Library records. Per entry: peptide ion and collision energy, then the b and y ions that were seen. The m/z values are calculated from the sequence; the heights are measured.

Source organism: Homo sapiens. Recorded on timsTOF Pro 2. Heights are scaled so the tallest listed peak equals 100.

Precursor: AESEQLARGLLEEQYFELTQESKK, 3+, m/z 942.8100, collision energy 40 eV
362.240  64 "y3"
471.736  66 "b9++"
481.761  43 "y8++"
555.295  100 "y9++"
619.341  18 "y5"
636.827  51 "y10++"
649.341  84 "b12++"
658.304  21 "b6"
713.862  50 "b13++"
720.389  46 "y6"
777.892  69 "b14++"
833.473  53 "y7"
859.423  67 "b15++"
942.464  46 "b9"
942.983  97 "y15++"
962.515  66 "y8"
1049.544  79 "y17++"
1055.548  16 "b10"
1085.063  55 "y18++"
1168.574  72 "b20++"
1272.647  47 "y10"
1297.675  57 "b12"

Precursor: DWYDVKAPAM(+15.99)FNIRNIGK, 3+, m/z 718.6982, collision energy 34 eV
302.114  76 "b2"
407.748  43 "y7++"
431.261  8 "y4"
465.177  30 "b3"
481.283  47 "y8++"
580.204  100 "b4"
587.362  44 "y5"
597.268  3 "b10++"
638.845  55 "y11++"
670.803  58 "b11++"
674.364  66 "y12++"
679.272  10 "b5"
700.446  23 "y6"
738.411  39 "y13++"
787.945  50 "y14++"
807.367  15 "b6"
814.489  36 "y7"
845.459  60 "y15++"
862.417  37 "b14++"
878.404  22 "b7"
919.438  48 "b15++"
926.991  26 "y16++"
961.558  23 "y8"
975.980  32 "b16++"
1004.491  28 "b17++"
1020.030  45 "y17++"
1046.494  27 "b9"
1179.630  41 "y10"
1193.530  25 "b10"
1276.683  19 "y11"
1347.720  46 "y12"
1454.641  12 "b12"

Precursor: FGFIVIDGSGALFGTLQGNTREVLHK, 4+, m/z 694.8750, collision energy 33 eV
205.097  13 "b2"
284.172  10 "y2"
352.166  34 "b3"
397.256  5 "y3"
441.761  11 "y7++"
465.250  11 "b4"
496.324  19 "y4"
527.294  23 "y9++"
564.318  34 "b5"
591.323  11 "y10++"
647.865  21 "y11++"
677.402  13 "b6"
698.389  43 "y12++"
726.900  100 "y13++"
781.468  6 "y6"
792.429  32 "b7"
800.434  58 "y14++"
849.451  9 "b8"
856.976  16 "y15++"
882.516  7 "y7"
892.494  8 "y16++"
921.005  20 "y17++"
936.483  13 "b9"
964.521  10 "y18++"
993.032  22 "y19++"
993.504  5 "b10"
996.559  2 "y8"
1050.545  22 "y20++"
1053.580  5 "y9"
1064.541  16 "b11"
1107.087  8 "y21++"
1156.621  9 "y22++"
1177.625  5 "b12"
1181.639  11 "y10"
1294.723  6 "y11"
1324.694  8 "b13"
1452.792  4 "y13"

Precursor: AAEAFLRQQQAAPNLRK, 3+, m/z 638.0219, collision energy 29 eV
272.124  46 "b3"
314.200  89 "y5++"
343.161  64 "b4"
385.238  72 "y7++"
490.230  52 "b5"
508.270  48 "b9++"
530.341  31 "y4"
572.299  60 "b10++"
603.314  53 "b6"
607.817  81 "b11++"
627.394  54 "y5"
643.336  52 "b12++"
655.376  57 "y11++"
698.431  64 "y6"
711.918  100 "y12++"
759.415  42 "b7"
769.468  52 "y7"
785.452  67 "y13++"
820.971  73 "y14++"
885.492  54 "y15++"
887.473  35 "b8"
897.526  44 "y8"
921.011  79 "y16++"
1015.532  94 "b9"
1025.585  37 "y9"
1214.628  33 "b11"

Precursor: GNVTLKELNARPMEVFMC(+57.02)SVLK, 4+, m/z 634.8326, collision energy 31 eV
260.197  14 "y2"
271.140  45 "b3"
359.265  26 "y3"
372.188  41 "b4"
442.722  75 "y7++"
446.297  45 "y4"
485.272  34 "b5"
598.841  23 "b11++"
606.328  71 "y5"
712.888  84 "b13++"
737.368  58 "y6"
742.409  33 "b7"
777.409  100 "b14++"
784.393  37 "y13++"
826.943  80 "b15++"
841.415  39 "y14++"
884.437  68 "y7"
897.957  52 "y15++"
900.477  36 "b16++"
962.478  45 "y16++"
983.505  36 "y8"
1040.573  35 "b10"
1083.068  20 "y18++"
1133.591  46 "y19++"
1139.063  33 "b20++"
1195.605  4 "b21++"
1196.675  37 "b11"

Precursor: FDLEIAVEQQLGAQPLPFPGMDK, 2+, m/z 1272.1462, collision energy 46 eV
450.202  35 "y4"
505.229  41 "b4"
547.254  100 "y5"
689.350  63 "b6"
791.376  71 "y7"
904.460  69 "y8"
1001.512  54 "y9"
1045.520  55 "b9"
1129.571  61 "y10"
1173.579  19 "b10"
1200.608  58 "y11"
1257.630  41 "y12"
1370.714  48 "y13"
1542.780  9 "b14"

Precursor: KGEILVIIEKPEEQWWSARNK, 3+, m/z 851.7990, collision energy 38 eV
428.250  31 "b4"
575.326  30 "y5"
640.403  47 "b6"
715.844  60 "y11++"
753.487  29 "b7"
761.405  59 "y6"
779.892  83 "y12++"
803.956  67 "b14++"
844.413  48 "y13++"
866.571  42 "b8"
957.497  61 "y15++"
995.614  44 "b9"
1007.031  100 "y16++"
1063.573  44 "y17++"
1075.543  58 "y8"
1123.708  30 "b10"
1184.637  46 "y19++"
1213.147  81 "y20++"
1430.681  38 "y11"

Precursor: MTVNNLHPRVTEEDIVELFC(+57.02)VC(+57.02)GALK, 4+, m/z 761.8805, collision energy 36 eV
388.255  43 "y4"
404.196  48 "y7++"
477.730  37 "y8++"
534.272  30 "y9++"
548.286  23 "y5"
647.354  70 "y6"
648.328  48 "y11++"
761.378  56 "b13++"
762.383  47 "y13++"
807.385  69 "y7"
810.393  37 "b7"
818.891  100 "b14++"
875.433  79 "b15++"
924.967  41 "b16++"
954.454  15 "y8"
989.489  96 "b17++"
991.484  25 "y17++"
1046.031  28 "b18++"
1067.538  39 "y9"
1069.535  8 "y18++"
1119.565  47 "b19++"
1186.590  49 "y20++"
1196.580  48 "y10"
1199.580  33 "b20++"
1249.114  35 "b21++"
1295.649  30 "y11"
1636.775  43 "b14"

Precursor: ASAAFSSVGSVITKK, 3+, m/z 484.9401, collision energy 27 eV
366.734  80 "y7++"
376.255  48 "y3"
459.785  15 "y9++"
489.340  69 "y4"
503.301  25 "y10++"
576.835  86 "y11++"
588.408  14 "y5"
612.353  70 "y12++"
647.872  52 "y13++"
675.440  49 "y6"
732.461  100 "y7"
831.530  76 "y8"
918.562  29 "y9"
1005.594  51 "y10"